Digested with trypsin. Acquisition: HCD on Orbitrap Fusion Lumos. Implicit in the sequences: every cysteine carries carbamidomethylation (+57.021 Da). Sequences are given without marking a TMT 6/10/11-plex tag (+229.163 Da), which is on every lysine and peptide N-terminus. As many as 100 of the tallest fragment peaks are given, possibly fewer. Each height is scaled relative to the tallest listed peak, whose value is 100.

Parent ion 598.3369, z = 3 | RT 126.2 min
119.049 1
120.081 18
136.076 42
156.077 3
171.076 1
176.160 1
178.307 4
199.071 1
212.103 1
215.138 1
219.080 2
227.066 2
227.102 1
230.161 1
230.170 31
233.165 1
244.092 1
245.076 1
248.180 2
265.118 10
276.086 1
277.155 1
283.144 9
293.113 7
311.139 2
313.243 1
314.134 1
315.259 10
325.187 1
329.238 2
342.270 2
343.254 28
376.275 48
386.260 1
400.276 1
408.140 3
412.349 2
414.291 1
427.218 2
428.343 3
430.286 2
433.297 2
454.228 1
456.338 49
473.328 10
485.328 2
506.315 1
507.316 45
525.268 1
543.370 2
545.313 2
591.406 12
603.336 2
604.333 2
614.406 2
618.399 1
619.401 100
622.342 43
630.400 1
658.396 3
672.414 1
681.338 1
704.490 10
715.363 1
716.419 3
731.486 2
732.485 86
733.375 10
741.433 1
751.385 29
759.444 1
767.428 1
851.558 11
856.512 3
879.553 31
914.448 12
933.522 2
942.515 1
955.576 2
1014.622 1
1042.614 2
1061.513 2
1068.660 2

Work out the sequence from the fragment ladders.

Charge 3+ and m/z 598.3369 put the neutral mass of the precursor at 1791.989 Da.

y series, read from the C-terminus, beginning at water plus a proton (19.018):
y1 376.275: +357.257 = K(+229.16)
y2 507.316: +131.041 = M
y3 622.342: +115.026 = D
y4 751.385: +129.043 = E
y5 914.448: +163.063 = Y
y6 1061.513: +147.065 = F
Beyond the last y ion, up to the whole peptide (MH+): 731.48 = residues not identified by this step

b series, N-terminal residue first, counted from a proton (1.007):
b1 343.254: +342.247 = L/I with the terminal +229.16
b2 456.338: +113.084 = L/I
b3 619.401: +163.063 = Y
b4 732.485: +113.084 = L/I
b5 879.553: +147.068 = F
b6 1042.614: +163.061 = Y

Matched peptide: ILYLFYEDMK. Calculated mass: 1791.989 Da. The mass differences alone cannot distinguish L from I.

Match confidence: firm, 99%
Peak identities: imm. F 120.081, imm. Y 136.076, int. ED-H2O 227.066, cleaved tag 230.170, int. ED 245.076, int. YE-CO 265.118, int. LY 277.155, int. FY-CO 283.144, int. YE 293.113, int. FY 311.139, a1 315.259, b1 343.254, y1 376.275, int. YED 408.140, a2 428.343, b2 456.338, y2 507.316, a3 591.406, y3-H2O 604.333, b3 619.401, y3 622.342, a4 704.490, b4 732.485, y4-H2O 733.375, y4 751.385, a5 851.558, b5 879.553, y5 914.448, a6 1014.622, b6 1042.614, y6 1061.513